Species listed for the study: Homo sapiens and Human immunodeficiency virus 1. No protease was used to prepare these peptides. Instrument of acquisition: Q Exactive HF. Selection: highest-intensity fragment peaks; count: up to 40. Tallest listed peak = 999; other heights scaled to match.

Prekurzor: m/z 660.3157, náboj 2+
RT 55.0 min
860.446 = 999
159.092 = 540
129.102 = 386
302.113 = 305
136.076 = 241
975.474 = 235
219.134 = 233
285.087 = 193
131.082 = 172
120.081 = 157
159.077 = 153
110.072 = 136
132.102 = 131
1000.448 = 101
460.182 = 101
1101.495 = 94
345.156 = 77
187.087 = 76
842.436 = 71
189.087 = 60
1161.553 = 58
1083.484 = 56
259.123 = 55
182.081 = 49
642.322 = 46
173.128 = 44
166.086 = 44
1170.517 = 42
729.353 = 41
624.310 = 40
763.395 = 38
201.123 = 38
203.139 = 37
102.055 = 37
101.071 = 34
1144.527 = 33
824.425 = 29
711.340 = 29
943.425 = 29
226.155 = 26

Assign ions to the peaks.
132.10 (y1 +L), 219.13 (y2 +S), 763.40 (y7), 860.45 (y8 +P), 975.47 (y9 +D), 1161.55 (y10 +W), 159.08 (b2 +SA), 345.16 (b3 +W), 460.18 (b4 +D), 1000.45 (b9), 1101.50 (b10 +T), 201.12 (y2-H2O), 842.44 (y8-H2O), 1144.53 (y10-NH3), 1083.48 (b10-H2O), 1170.52 (b11-H2O), 131.08 (a2), 189.09 (int TS), 302.11 (int WD), 642.32 (int PSREAT), 102.06 (immonium E), 159.09 (immonium W)

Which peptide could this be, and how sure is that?
SAWDPSREATSL
Match probability: 99%

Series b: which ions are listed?
b2, b3, b4, b9 and b10.

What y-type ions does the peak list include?
y1, y2, y7, y8, y9 and y10.